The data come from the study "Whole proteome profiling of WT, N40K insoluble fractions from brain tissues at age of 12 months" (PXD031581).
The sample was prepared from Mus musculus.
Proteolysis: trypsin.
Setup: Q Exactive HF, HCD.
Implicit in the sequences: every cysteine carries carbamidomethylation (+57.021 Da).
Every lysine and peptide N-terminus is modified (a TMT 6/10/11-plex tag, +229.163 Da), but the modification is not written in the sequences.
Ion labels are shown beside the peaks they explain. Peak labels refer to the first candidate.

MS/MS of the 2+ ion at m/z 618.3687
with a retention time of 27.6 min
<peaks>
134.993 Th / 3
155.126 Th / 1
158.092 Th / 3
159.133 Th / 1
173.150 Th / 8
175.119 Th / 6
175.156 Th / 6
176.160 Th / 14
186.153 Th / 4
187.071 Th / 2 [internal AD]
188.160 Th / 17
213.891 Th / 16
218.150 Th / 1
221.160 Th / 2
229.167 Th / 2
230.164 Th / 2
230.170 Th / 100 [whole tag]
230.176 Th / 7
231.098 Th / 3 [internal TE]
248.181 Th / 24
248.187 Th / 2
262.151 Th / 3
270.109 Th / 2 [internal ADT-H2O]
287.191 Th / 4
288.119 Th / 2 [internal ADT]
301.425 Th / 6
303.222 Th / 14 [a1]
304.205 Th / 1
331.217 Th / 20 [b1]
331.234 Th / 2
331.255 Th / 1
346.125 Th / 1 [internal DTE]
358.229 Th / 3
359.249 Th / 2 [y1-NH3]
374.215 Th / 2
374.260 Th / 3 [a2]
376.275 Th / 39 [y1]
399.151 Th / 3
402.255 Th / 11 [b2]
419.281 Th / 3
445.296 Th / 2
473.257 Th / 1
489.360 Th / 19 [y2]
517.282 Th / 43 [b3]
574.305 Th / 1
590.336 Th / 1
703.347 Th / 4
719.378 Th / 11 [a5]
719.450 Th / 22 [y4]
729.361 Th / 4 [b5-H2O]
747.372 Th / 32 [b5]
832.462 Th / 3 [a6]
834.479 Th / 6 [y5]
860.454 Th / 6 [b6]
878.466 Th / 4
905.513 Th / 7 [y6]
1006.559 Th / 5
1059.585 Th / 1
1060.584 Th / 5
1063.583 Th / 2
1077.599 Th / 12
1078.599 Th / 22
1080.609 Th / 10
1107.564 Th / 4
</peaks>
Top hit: TADTEIK
Confidence: 95%
Other possibilities: none found
Modifications: only the fixed ones; Molecular formula: C48[13C]8H96N10[15N]2O18; Backbone bonds with an ion: 5 of 6; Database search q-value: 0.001; Protein's organism: Mus musculus; Order taken from the database: T4-E5